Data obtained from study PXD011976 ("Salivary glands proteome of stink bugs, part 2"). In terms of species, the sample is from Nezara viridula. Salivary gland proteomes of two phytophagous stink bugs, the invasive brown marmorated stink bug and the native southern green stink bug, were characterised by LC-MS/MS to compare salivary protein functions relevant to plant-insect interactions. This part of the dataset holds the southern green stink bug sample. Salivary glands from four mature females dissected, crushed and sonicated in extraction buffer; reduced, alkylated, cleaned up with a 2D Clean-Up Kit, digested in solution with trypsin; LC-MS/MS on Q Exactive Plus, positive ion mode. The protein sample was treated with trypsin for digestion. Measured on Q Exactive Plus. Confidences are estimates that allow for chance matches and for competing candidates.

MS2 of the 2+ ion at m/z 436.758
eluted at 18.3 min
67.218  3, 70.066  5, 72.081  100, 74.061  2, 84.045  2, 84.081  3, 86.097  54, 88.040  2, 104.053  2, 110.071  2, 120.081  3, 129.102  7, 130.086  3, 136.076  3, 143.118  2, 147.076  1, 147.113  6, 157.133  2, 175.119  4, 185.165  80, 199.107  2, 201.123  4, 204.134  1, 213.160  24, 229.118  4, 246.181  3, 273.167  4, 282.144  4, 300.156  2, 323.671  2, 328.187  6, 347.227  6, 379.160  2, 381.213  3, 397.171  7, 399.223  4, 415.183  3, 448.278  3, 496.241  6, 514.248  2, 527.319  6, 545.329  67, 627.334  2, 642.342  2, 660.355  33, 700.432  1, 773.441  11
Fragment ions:
70.066	imm P
72.081	imm V
74.061	imm T
84.081	imm K-NH3
86.097	imm L/I
88.040	imm D
129.102	y1-H2O
130.086	y1-NH3
147.113	y1
185.165	a2
199.107	int(PT)
201.123	int(TV)
213.160	b2
229.118	int(LD)
246.181	y2
273.167	y5 2+
282.144	int(PTT-H2O)
300.156	int(PTT)
328.187	b3
347.227	y3
399.223	int(PTTV)
415.183	int(DPTT)
448.278	y4
527.319	y5-H2O
545.329	y5
627.334	b6
642.342	y6-H2O
660.355	y6
773.441	y7
Peptide call: VLDPTTVK
Estimated confidence: 99%
PTMs: none
Chemical formula: C39H69N9O13
Monoisotopic mass: 871.5015 Da
Explained intensity: 90%
Bond coverage: 7 of 7
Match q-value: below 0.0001
Taxon: Nezara viridula
Precursor neutral mass: 871.501 Da
Residues whose order the peaks leave open: none